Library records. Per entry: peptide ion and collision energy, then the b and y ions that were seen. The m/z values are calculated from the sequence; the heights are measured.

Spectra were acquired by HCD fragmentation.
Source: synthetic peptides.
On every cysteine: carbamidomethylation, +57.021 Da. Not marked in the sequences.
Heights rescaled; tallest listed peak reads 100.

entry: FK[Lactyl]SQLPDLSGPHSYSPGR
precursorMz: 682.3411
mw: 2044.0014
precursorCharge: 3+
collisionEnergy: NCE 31
[165.10,10] y3^2+
[175.12,55] y1
[282.14,2] b4^2+
[348.19,63] b2
[402.19,3] y7^2+
[416.23,25] y4
[435.22,16] b3
[450.72,2] y8^2+
[479.23,2] y9^2+
[522.75,13] y10^2+
[563.28,7] b4
[573.30,1] b10^2+
[579.29,29] y5
[666.32,17] y6
[685.33,100] y13^2+
[690.35,1] b12^2+
[741.87,21] y14^2+
[773.42,16] b6
[803.38,4] y7
[805.90,2] y15^2+
[849.42,22] y16^2+
[900.43,12] y8
[907.44,1] b16^2+
[949.47,5] y17^2+
[957.45,15] y9
[1044.49,13] y10
[1157.57,3] y11
[1272.60,4] y12
[1369.65,32] y13
//

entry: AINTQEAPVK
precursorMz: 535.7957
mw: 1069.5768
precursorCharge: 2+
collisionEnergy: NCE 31
[147.11,87] y1
[185.13,70] b2
[246.18,17] y2
[272.16,3] y5^2+
[299.17,13] b3
[336.19,2] y6^2+
[343.23,61] y3
[386.71,9] y7^2+
[400.22,4] b4
[414.27,34] y4
[443.74,2] y8^2+
[500.28,1] y9^2+
[528.28,8] b5
[543.31,21] y5
[657.32,1] b6
[671.37,32] y6
[728.36,2] b7
[772.42,42] y7
[886.46,100] y8
[924.48,1] b9
//

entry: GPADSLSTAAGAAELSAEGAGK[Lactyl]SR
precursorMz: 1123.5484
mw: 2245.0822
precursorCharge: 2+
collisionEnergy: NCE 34
[155.08,8] b2
[175.12,14] y1
[226.12,17] b3
[262.15,6] y2
[341.15,36] b4
[428.18,11] b5
[519.29,13] y4
[541.26,11] b6
[590.33,8] y5
[647.35,44] y6
[776.39,15] y7
[847.43,22] y8
[934.46,43] y9
[1047.54,34] y10
[1176.59,34] y11
[1247.62,47] y12
[1318.66,29] y13
[1375.68,100] y14
[1446.72,86] y15
[1517.76,43] y16
[1618.80,35] y17
[1705.84,50] y18
[1818.92,7] y19
[1905.95,8] y20
//

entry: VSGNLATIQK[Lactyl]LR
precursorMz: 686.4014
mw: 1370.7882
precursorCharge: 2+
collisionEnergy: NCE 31
[175.12,27] y1
[187.11,19] b2
[288.20,11] y2
[358.17,18] b4
[415.76,1] y6^2+
[451.28,1] y7^2+
[471.26,11] b5
[488.32,15] y3
[507.82,1] y8^2+
[542.29,5] b6
[564.84,1] y9^2+
[593.35,1] y10^2+
[599.35,6] b11^2+
[616.38,40] y4
[643.34,2] b7
[729.46,32] y5
[756.43,1] b8
[830.51,87] y6
[901.55,100] y7
[1014.63,19] y8
[1084.60,1] b10
[1128.67,4] y9
[1185.69,16] y10
[1197.68,1] b11
[1272.73,7] y11
//

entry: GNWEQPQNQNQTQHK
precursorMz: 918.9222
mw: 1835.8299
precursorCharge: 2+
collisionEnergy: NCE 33
[147.11,3] y1
[284.17,16] y2
[358.15,24] b3
[487.19,17] b4
[513.28,13] y4
[611.80,10] y10^2+
[641.34,5] y5
[755.38,9] y6
[997.48,13] y8
[1222.59,100] y10
[1324.57,25] b11
[1425.61,32] b12
[1479.69,6] y12
//

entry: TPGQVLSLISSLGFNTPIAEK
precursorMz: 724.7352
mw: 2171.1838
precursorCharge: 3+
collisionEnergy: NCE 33
[147.11,10] y1
[199.11,4] b2
[256.13,2] b3
[276.16,7] y2
[347.19,26] y3
[384.19,6] b4
[460.28,5] y4
[483.26,12] b5
[557.33,63] y5
[596.34,12] b6
[658.38,22] y6
[683.37,17] b7
[772.42,28] y7
[796.46,58] b8
[909.54,18] b9
[919.49,25] y8
[976.51,100] y9
[996.57,2] b10
[1083.60,2] b11
[1089.59,9] y10
[1176.63,7] y11
[1263.66,9] y12
//

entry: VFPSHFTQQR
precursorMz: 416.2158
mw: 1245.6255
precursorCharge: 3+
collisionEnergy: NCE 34
[175.12,36] y1
[216.12,21] y3^2+
[247.14,5] b2
[303.18,7] y2
[408.71,37] b7^2+
[408.71,37] y6^2+
[431.23,12] b4
[431.24,12] y3
[452.23,14] y7^2+
[500.75,8] y8^2+
[532.28,53] y4
[574.29,1] y9^2+
[679.35,100] y5
[816.40,19] b7
[816.41,19] y6
[903.44,26] y7
[1000.50,1] y8
//

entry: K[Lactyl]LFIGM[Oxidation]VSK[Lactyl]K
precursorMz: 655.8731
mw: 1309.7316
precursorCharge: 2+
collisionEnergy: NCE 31
[147.11,26] y1
[314.21,97] b2
[347.23,18] y2
[425.74,1] y7^2+
[434.26,46] y3
[461.28,100] b3
[499.27,11] y8^2+
[533.33,11] y4
[574.36,4] b4
[631.38,2] b5
[680.36,7] y5
[737.39,78] y6
[850.47,40] y7
[964.52,1] b8
[997.54,91] y8
[1110.62,14] y9
[1164.63,3] b9
//

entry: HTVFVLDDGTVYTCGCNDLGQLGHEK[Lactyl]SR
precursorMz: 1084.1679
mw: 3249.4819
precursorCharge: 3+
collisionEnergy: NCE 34
[175.12,73] y1
[239.11,94] b2
[262.15,20] y2
[338.18,27] b3
[364.69,14] y5^2+
[462.27,54] y3
[485.25,35] b4
[584.32,49] b5
[591.31,41] y4
[728.37,27] y5
[785.39,100] y6
[898.47,54] y7
[1083.55,98] y9
[1085.53,35] b10
[1196.64,49] y10
[1311.67,19] y11
[1425.71,21] y12
//

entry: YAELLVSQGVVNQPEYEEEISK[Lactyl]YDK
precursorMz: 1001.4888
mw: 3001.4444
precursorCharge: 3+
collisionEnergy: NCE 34
[147.11,50] y1
[235.11,52] b2
[262.14,44] y2
[364.15,58] b3
[425.20,38] y3
[477.23,43] b4
[590.32,31] b5
[625.32,35] y4
[689.39,28] b6
[712.35,100] y5
[801.36,11] y12^2+
[825.44,46] y6
[954.48,22] y7
[961.50,22] b9
[1083.52,52] y8
[1212.56,38] y9
[1375.63,45] y10
[1601.72,79] y12
//

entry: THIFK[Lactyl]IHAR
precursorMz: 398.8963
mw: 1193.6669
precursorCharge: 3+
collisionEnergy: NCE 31
[175.12,28] y1
[192.11,36] y3^2+
[239.11,100] b2
[246.16,44] y2
[248.65,7] y4^2+
[250.14,1] b4^2+
[348.71,28] y5^2+
[352.20,24] b3
[383.21,76] y3
[422.25,74] y6^2+
[475.27,2] b7^2+
[478.79,54] y7^2+
[496.30,67] y4
[499.27,8] b4
[510.78,1] b8^2+
[547.32,7] y8^2+
[696.42,47] y5
[699.38,8] b5
[812.47,1] b6
[843.48,25] y6
[956.57,2] y7
//

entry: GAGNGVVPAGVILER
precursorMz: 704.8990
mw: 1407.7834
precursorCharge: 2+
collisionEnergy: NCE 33
[129.07,5] b2
[175.12,47] y1
[186.09,3] b3
[300.13,4] b4
[304.16,3] y2
[357.15,2] b5
[417.25,3] y3
[530.33,4] y4
[686.42,3] y6
[757.46,6] y7
[854.51,100] y8
[953.58,22] y9
//

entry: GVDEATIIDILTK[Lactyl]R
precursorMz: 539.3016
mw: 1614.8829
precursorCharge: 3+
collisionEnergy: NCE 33
[157.10,18] b2
[175.12,18] y1
[238.65,3] y3^2+
[272.12,8] b3
[295.19,4] y4^2+
[351.73,1] y5^2+
[375.24,16] y2
[401.17,3] b4
[472.20,5] b5
[476.28,93] y3
[573.25,9] b6
[589.37,100] y4
[686.34,8] b7
[702.45,40] y5
[817.48,79] y6
[914.45,3] b9
[930.56,37] y7
[1043.65,10] y8
[1144.69,6] y9
[1215.73,2] y10
//